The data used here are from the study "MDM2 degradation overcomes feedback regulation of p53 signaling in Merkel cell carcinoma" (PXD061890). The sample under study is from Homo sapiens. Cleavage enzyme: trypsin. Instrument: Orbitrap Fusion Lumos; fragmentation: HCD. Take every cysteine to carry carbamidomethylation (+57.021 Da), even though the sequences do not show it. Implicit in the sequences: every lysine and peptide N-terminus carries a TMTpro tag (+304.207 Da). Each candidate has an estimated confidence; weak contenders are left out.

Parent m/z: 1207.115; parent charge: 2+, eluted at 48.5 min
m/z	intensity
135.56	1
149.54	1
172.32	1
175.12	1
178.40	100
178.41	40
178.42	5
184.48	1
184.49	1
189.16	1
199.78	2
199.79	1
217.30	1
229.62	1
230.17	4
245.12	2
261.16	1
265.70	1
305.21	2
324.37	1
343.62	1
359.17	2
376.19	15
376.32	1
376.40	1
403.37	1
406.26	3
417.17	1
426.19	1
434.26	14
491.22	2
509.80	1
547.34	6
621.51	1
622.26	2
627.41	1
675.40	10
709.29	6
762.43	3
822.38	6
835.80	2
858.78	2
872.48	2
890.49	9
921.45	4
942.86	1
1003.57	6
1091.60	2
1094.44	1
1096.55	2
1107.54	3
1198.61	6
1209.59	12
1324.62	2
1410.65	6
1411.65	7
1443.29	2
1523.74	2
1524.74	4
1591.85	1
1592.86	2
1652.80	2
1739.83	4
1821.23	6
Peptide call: ELQSQISDTSVVLSMDNSR
Probability: 99%
PTMs: only the fixed ones | Elemental formula: C93[13C]7H170N26[15N]2O38S | Calculated monoisotopic mass: 2412.2127 Da | Backbone bonds with an ion: 14 of 18
Interpreted peaks:
| m/z | ion |
|---|---|
| 376.19 | y3 |
| 434.26 | b1 |
| 675.40 | b3 |
| 890.49 | b5 |
| 1411.65 | y13 isotope |
| 547.34 | b2 |
| 709.29 | y6 |
| 1198.61 | precursor-NH3 2+ |
| 822.38 | y7 |
| 1410.65 | y13 |
| 1003.57 | b6 |
| 921.45 | y8 |
| 406.26 | a1 |
| 762.43 | b4 |
| 1107.54 | y10 |
| 872.48 | b5-H2O |
| 622.26 | y5 |
| 359.17 | y3-NH3 |
| 1592.86 | b12 isotope |
| 1523.74 | y14 |
| 491.22 | y4 |
| 305.21 | whole tag |
| 245.12 | y2-NH3 |
| 175.12 | y1 |
| 1591.85 | b12 |